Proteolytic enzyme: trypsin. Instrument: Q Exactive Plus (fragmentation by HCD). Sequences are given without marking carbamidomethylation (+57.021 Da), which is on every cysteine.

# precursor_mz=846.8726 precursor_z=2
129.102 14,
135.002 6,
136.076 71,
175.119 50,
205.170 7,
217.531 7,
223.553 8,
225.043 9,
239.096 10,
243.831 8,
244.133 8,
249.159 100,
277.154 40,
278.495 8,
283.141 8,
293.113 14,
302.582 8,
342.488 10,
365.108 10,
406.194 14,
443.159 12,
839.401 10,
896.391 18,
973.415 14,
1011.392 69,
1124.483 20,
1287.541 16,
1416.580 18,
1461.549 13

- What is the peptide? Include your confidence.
  YIEYIDEEYNADR, probability 99%

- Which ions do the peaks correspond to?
  a2 at 249.16, imm. Y at 136.08, y8 at 1011.39, y1 at 175.12, b2 at 277.15, y9 at 1124.48, y7 at 896.39, y11 at 1416.58, y10 at 1287.54, b3 at 406.19, internal-EY at 293.11